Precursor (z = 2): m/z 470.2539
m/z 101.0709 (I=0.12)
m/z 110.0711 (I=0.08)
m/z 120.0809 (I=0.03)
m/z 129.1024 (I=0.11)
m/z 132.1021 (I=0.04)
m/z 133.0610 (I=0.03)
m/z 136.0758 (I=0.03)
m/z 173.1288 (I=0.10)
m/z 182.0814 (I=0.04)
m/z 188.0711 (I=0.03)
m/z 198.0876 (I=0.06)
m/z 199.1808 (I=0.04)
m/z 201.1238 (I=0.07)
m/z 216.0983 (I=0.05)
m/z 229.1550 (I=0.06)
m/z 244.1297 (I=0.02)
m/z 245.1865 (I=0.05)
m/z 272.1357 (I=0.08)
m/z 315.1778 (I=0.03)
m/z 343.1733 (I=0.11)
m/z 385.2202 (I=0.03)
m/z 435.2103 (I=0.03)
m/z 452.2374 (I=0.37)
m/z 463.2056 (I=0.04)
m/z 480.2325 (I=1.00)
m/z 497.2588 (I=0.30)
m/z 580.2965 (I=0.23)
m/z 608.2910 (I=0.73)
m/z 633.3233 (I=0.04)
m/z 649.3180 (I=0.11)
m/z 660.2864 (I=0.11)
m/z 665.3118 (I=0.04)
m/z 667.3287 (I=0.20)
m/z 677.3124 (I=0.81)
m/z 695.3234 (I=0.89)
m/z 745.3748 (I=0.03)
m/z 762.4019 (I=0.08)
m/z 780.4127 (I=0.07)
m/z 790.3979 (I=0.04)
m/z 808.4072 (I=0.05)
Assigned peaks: 480.2325 is b4 | 695.3234 is b6 | 677.3124 is b6-H2O | 608.2910 is b5 | 452.2374 is a4 | 580.2965 is a5 | 667.3287 is a6 | 101.0709 is Q immonium | 343.1733 is b3 | 173.1288 is int(SL-CO) | 272.1357 is b2 | 110.0711 is H immonium | 780.4127 is a7 | 201.1238 is int(SL) | 198.0876 is int(QS-H2O) | 808.4072 is b7 | 245.1865 is y2 | 216.0983 is int(QS) | 132.1021 is y1 | 790.3979 is b7-H2O | 463.2056 is b4-NH3 | 315.1778 is a3
Interpretation: RDAHQSLL
ID confidence: 0.99
Molecular formula: C39H66N14O13
Monoisotopic mass: 938.4934 Da
Error: -0.1 ppm
Bond coverage: 6 of 7

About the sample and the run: Organism: Caenorhabditis elegans. Proteins were digested with chymotrypsin.